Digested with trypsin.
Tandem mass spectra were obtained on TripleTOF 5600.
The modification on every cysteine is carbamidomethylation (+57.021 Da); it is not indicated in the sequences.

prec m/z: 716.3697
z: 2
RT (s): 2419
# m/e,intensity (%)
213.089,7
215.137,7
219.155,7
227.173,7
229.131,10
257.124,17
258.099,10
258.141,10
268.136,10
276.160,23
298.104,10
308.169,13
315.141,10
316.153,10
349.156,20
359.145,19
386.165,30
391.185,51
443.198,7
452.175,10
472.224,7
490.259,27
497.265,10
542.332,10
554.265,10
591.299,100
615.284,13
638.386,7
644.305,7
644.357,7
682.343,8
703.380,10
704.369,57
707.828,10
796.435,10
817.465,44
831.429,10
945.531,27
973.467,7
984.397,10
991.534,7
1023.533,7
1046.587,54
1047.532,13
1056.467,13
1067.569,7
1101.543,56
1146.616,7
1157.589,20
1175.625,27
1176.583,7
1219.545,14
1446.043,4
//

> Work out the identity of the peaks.
229.131	a3
257.124	b3
258.141	y2-H2O
276.160	y2
316.153	TVD internal
386.165	b4
391.185	y3
490.259	y4
591.299	y5
615.284	b6
704.369	y6
817.465	y7
945.531	y8
1023.533	b10-H2O
1046.587	y9
1157.589	y10-H2O
1175.625	y10

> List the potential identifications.
  AGQETQLITVDEK - 0.99

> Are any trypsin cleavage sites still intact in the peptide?
No site was missed.

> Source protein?
NADH dehydrogenase [ubiquinone] iron-sulfur protein 4, mitochondrial (ndufs4, A0A8C7SYN9), residues 41 to 53.